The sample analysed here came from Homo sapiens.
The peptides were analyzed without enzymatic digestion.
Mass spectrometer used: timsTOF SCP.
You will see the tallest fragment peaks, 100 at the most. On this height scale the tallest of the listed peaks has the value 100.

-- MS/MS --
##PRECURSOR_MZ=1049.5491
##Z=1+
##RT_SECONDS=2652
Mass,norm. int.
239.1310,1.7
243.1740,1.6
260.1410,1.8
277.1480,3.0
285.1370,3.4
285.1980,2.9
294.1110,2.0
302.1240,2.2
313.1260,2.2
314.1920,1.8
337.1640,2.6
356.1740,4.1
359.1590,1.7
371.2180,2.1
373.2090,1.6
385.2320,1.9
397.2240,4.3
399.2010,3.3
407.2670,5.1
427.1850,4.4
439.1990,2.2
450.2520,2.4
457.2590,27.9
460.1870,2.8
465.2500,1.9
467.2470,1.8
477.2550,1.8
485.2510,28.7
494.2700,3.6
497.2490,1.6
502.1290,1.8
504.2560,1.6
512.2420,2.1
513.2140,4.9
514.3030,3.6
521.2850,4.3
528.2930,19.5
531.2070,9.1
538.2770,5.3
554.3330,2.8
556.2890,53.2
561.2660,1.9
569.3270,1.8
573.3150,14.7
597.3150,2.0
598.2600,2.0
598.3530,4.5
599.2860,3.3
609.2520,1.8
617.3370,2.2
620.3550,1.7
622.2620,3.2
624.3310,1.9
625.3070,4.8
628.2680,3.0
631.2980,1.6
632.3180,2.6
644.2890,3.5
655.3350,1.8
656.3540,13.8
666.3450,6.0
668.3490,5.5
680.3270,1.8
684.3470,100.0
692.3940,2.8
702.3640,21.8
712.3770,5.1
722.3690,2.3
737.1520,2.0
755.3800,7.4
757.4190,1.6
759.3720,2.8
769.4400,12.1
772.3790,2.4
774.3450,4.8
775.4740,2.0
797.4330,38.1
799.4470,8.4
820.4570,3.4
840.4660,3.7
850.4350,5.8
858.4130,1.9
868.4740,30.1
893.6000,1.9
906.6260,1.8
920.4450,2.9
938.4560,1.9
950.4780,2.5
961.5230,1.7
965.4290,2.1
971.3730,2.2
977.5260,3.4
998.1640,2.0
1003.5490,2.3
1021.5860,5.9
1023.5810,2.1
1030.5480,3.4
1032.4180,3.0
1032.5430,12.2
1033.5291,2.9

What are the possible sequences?
SLFHAQLAY (high, 99%)

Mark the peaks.
494.2700 is y4, 702.3640 is y6, 485.2510 is b4, 556.2890 is b5, 684.3470 is b6, 797.4330 is b7, 868.4740 is b8, 467.2470 is b4-H2O, 538.2770 is b5-H2O, 666.3450 is b6-H2O, 457.2590 is a4, 528.2930 is a5, 656.3540 is a6, 769.4400 is a7, 840.4660 is a8, 285.1370 is int. FH, 337.1640 is int. HAQ, 356.1740 is int. FHA, 450.2520 is int. HAQL